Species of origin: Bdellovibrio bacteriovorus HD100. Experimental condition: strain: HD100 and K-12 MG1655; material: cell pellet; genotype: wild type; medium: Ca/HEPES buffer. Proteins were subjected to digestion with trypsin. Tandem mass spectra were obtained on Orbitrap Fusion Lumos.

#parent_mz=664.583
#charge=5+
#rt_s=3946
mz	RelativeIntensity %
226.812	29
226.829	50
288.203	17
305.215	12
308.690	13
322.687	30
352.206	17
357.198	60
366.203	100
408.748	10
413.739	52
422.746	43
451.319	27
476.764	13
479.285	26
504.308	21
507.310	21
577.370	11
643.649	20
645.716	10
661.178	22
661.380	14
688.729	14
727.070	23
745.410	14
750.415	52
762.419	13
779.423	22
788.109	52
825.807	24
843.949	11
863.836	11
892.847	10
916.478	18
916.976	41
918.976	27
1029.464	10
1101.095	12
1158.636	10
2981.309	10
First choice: (tmtpro)-TTHSLLIADELEHK(tmtpro)DEASLK(tmtpro)R
Match confidence: 90%
Also possible: none close
Modified residues: a TMTpro tag on the N-terminus, a TMTpro tag on K14 and a TMTpro tag on K20 | Elemental formula: C127[13C]21H247N33[15N]6O45 | Calculated monoisotopic mass: 3317.8765 Da | Share of listed intensity explained: 53% | Backbone bonds with an ion: 7 of 20 | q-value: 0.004
Ion assignments: 305.22 -> tag ion | 322.69 -> b_3^2 | 357.20 -> b_4-H2O^2 | 366.20 -> b_4^2 | 413.74 -> b_5-H2O^2 | 422.75 -> b_5^2 | 479.29 -> b_6^2 | 504.31 -> y_6^2 | 507.31 -> b_2 | 661.18 -> precursor-NH3^5 | 661.38 -> precursor-NH3^5 iso1 | 750.42 -> y_14^3 | 788.11 -> y_15^3 | 825.81 -> y_16^3